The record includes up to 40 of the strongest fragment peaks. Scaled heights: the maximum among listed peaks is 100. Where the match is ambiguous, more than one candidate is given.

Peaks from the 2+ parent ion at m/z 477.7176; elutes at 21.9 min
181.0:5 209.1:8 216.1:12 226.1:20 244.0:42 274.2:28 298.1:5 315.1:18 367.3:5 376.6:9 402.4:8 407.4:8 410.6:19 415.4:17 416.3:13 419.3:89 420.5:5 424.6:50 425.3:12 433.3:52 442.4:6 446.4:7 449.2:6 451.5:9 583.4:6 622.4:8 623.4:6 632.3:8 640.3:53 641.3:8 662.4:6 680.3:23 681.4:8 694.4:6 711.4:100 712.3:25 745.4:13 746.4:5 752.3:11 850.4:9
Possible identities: {"NEAGDHQLA": 0.99}
Mods: none; Elemental formula: C38H59N13O16; Calculated monoisotopic mass: 953.4203 Da; Precursor mass error: +0.4 ppm; Explained intensity: 48%; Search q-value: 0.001; Taxon: Mesomycoplasma hyopneumoniae; Measured neutral mass: 953.421 Da; Peptide ends: one end was not made by the enzyme; Order taken from the database: N1-E2, D5-Q7
Marked peaks:
- y5, 583.4
- y6, 640.3
- y7, 711.4
- b2, 244.0
- b3, 315.1
- b7, 752.3
- b8++, 433.3
- y7-NH3, 694.4
- b2-H2O, 226.1
- b3-NH3, 298.1
- a2, 216.1
- y6 iso1, 641.3
- y7 iso1, 712.3

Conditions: Species in the dataset: Mesomycoplasma hyopneumoniae 232 and Mycoplasma feriruminatoris. Sample conditions: strain: 232; material: cells; medium: Hayflick medium without glucose with 0.5% sodium pyruvate; time: 48 h growth. Peptides were produced with trypsin as the protease. Note that the data were acquired on LTQ Orbitrap Velos with CID fragmentation. The fragment scans are low resolution (about ±0.5 m/z).